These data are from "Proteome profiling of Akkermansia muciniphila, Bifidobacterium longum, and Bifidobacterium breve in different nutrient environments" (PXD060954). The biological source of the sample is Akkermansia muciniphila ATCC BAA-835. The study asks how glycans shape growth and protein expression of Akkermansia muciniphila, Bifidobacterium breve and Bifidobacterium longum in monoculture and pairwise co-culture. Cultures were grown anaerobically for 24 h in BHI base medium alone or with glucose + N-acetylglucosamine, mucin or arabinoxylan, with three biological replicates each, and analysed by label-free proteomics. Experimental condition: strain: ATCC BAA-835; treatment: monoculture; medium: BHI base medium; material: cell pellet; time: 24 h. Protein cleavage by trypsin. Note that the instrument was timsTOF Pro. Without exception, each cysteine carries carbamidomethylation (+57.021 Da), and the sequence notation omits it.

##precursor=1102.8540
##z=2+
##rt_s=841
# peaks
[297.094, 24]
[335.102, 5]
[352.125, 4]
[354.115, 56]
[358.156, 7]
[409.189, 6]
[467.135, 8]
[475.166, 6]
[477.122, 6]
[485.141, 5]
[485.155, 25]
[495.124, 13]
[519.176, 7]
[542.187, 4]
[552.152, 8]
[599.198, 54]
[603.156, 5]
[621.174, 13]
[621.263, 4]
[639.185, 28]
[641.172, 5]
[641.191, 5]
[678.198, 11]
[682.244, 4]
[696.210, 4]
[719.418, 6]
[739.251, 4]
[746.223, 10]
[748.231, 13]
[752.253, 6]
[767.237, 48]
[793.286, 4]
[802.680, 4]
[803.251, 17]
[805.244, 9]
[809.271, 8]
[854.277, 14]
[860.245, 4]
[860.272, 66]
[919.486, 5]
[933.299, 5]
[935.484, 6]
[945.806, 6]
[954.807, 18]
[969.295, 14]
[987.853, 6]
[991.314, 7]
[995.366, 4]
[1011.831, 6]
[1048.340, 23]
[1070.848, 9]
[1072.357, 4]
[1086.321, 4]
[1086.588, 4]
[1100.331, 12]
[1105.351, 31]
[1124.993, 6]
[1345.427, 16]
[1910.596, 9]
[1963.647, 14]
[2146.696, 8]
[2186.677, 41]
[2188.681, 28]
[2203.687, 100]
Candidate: SCSCGSGASDMGGMGGM(+15.99)GGMGMM(+15.99) (0.85); alternatively SCSCGSGASDMGGMGGM(+15.99)GGMGM(+15.99)M (0.15)
Too few site-determining ions to place the modification firmly.
PTMs: oxidation on M17 and oxidation on M23
Formula: C77H129N25O34S8
Calculated monoisotopic mass: 2203.6899 Da
Bond coverage: 19 of 22
Protein match: Chaperonin GroEL (groEL, B2UKV8)
Protein positions: 528-550
Order taken from the database: S1-S3, M22-M23
Marked peaks (top candidate): y9 860.27, y3 354.12, y6 599.20, b8 767.24, y12 1105.35, b6 639.19, y4 485.16, y2 297.09, y11 1048.34, y8 803.25, b14 1345.43, b9 854.28, b10 969.30, b6-H2O 621.17, b4 495.12, b11 1100.33, b7-H2O 678.20, y7 746.22, p-CH4SO++ 1070.85, b5 552.15, a4 467.14, y10 991.31, b4-H2O 477.12, b3 335.10, a8 739.25, y5 542.19, b7 696.21